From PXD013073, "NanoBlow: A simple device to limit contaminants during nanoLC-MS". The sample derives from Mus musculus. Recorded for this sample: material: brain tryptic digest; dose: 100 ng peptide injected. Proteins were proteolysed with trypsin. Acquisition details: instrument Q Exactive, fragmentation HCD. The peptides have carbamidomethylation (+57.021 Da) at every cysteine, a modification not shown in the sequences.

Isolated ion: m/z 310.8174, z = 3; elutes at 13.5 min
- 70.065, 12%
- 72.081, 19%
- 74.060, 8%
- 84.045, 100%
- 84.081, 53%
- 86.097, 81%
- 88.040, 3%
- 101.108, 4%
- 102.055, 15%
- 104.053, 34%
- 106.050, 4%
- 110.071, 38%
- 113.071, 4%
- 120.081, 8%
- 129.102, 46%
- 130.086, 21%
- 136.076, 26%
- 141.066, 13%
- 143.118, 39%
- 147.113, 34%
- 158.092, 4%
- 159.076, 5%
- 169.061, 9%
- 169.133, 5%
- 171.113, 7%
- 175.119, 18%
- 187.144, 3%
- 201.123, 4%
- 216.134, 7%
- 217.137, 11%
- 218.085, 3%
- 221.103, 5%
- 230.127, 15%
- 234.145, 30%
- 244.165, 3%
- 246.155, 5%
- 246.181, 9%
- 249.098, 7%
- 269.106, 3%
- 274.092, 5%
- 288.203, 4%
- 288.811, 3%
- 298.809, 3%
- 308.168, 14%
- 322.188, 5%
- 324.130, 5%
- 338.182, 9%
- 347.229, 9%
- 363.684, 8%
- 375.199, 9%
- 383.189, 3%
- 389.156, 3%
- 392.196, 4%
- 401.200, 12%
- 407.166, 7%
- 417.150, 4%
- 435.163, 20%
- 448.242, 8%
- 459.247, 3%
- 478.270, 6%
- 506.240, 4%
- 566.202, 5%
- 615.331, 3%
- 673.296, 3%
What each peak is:
  147.113 y1 +K
  74.060 y1 2+
  234.145 y2 +S
  347.229 y3 +L
  478.270 y4 +M
  615.331 y5 +H
  308.168 y5 2+
  401.200 y7 2+ +GE
  129.102 y1-H2O
  130.086 y1-NH3
  216.134 y2-H2O
  363.684 y6-H2O 2+
  392.196 y7-H2O 2+
  169.061 b2-H2O
  435.163 b4-H2O
  218.085 b4-H2O 2+
  566.202 b5-H2O
  102.055 a1
  159.076 a2
  201.123 int LS
  269.106 int HM
  324.130 int GEH
  84.045 immonium E-H2O
  84.081 immonium K-NH3
  86.097 immonium L/I
  101.108 immonium K
  104.053 immonium M
  110.071 immonium H
Suggested sequence: EGEHMLSK 99%
PTMs: none
Elemental formula: C38H63N11O14S
Calculated monoisotopic mass: 929.4277 Da
Intensity explained: 67%
Bond coverage: 6 of 7
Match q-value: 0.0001
From protein: Synaptojanin-1 (Synj1, Q8CHC4)
Location: 306-313
Species: Mus musculus
Measured neutral mass: 929.430 Da
Order taken from the database: G2-E3